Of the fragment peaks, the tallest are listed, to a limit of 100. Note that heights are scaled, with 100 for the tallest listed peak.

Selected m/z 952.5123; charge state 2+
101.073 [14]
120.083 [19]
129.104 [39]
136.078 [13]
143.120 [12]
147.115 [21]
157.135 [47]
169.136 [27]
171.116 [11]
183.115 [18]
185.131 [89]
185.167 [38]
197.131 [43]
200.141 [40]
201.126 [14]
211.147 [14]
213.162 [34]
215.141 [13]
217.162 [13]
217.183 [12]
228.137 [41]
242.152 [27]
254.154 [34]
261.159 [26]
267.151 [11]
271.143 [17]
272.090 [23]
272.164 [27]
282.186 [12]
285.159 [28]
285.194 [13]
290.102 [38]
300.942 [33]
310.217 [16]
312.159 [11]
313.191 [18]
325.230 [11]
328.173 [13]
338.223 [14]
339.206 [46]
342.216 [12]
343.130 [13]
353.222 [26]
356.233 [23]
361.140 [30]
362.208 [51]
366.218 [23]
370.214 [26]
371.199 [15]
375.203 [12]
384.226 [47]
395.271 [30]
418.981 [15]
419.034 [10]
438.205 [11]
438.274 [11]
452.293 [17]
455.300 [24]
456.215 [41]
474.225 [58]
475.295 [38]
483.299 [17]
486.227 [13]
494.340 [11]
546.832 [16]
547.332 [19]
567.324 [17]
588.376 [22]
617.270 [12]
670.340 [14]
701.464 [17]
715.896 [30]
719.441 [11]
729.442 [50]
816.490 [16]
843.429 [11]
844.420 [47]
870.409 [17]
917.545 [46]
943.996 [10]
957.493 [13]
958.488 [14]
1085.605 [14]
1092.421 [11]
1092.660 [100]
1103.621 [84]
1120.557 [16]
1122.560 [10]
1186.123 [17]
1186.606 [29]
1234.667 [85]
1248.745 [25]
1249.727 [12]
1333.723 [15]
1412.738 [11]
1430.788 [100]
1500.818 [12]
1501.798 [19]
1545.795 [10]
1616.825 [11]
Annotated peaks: y1 +K 147.115 | y2 +N 261.159 | y3 +T 362.208 | y4 +L 475.295 | y5 +L 588.376 | y6 +I 701.464 | y7 +D 816.490 | y8 +T 917.545 | y9 +W 1103.621 | y10 +M 1234.667 | y11 +V 1333.723 | y12 +P 1430.788 | y12++ 715.896 | b2 +IA 185.131 | b3 +S 272.164 | b5 +SD 474.225 | b7 +PV 670.340 | y1-H2O 129.104 | y9-H2O 1085.605 | b3-H2O 254.154 | b5-H2O 456.215 | a2 157.135 | prec-NH3++ 943.996 | int SSD-H2O 272.090 | int SSD 290.102 | int DPV 312.159 | int PVM 328.173 | int ASSD 361.140
Sequence: IASSDPVMWTDILLTNK
ID confidence: almost certain, 99%
PTMs: none
Formula: C85H138N20O27S
Intensity explained: 41%
Bond coverage: 14 of 16
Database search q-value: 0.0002

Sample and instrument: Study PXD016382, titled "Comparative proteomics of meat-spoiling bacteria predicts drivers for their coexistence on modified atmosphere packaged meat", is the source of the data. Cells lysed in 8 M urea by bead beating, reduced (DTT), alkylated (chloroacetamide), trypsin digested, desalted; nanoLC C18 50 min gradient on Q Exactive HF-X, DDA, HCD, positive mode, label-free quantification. Experimental condition: material: bacterial cells; medium: meat simulation medium; time: exponential growth phase. The digesting enzyme was trypsin. Precursors were fragmented using HCD; instrument: Q Exactive HF-X.